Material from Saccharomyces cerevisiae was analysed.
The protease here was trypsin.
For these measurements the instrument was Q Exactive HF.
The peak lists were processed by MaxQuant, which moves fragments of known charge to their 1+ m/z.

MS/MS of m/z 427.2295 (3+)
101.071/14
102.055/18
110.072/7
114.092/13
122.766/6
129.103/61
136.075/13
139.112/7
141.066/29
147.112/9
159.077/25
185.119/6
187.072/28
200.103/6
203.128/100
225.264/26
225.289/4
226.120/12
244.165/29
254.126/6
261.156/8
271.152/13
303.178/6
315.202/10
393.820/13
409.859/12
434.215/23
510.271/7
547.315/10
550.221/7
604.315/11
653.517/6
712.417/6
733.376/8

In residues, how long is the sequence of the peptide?
Peptide length = 11 residues.

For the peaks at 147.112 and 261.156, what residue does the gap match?
The match is asparagine (N): gap 114.044, residue mass 114.043.

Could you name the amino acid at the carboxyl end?
The residue is lysine (K).

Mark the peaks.
- 147.11: y1
- 261.16: y2
- 547.32: y5
- 271.15: b2
- 434.22: b3
- 604.32: b5
- 733.38: b6
- 510.27: b9(2+)
- 129.10: y1-H2O
- 254.13: b2-NH3
- 102.06: Imm-E
- 136.08: Imm-Y

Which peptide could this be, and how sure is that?
NRYLGETGKNK
Reliability: 0.99
Close rivals: none close

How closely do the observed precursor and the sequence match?
From the calculated m/z, 427.2300, an error of -1.1 ppm follows.

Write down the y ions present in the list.
y1, y2 and y5.

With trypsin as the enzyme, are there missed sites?
2 in total, after R2 and K9.